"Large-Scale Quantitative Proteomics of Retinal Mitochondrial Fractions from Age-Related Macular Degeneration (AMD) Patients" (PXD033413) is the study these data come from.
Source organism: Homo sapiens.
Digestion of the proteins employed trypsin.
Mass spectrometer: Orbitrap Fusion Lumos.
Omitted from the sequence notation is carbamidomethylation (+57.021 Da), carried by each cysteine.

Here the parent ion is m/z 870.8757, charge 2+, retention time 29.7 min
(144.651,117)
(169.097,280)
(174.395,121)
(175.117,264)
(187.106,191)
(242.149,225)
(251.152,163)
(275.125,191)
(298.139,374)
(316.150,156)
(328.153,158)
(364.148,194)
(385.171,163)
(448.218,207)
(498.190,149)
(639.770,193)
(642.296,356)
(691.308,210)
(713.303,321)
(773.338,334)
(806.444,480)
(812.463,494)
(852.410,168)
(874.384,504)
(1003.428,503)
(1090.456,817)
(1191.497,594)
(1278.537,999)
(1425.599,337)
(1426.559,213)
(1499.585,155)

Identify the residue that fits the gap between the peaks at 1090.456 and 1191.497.
The observed gap, 101.041, agrees with the residue mass of threonine (T), 101.048.

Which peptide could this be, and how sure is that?
VSEFSTSETMGHSADR [very high]

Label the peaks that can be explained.
y1+ +R at 175.117, y4+ +SAD at 448.218, y6+ +GH at 642.296, y7+ +M at 773.338, y8+ +T at 874.384, y9+ +E at 1003.428, y10+ +S at 1090.456, y11+ +T at 1191.497, y12+ +S at 1278.537, y12++ at 639.770, y13+ +F at 1425.599, y13++ at 713.303, b2+ +VS at 187.106, b3+ +E at 316.150, b2-H2O+ at 169.097, b3-H2O+ at 298.139, SEF internal at 364.148

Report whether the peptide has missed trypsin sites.
Missed cleavages: none.

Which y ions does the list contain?
y1, y4, y6, y7, y8, y9, y10, y11, y12 and y13.

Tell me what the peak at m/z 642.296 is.
At m/z 642.296 the ion is y6+, which denotes the last 6 residues (GHSADR), charge 1+.

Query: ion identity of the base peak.
Ion y12+ is the peak at m/z 1278.537: the last 12 residues (STSETMGHSADR), charge 1+.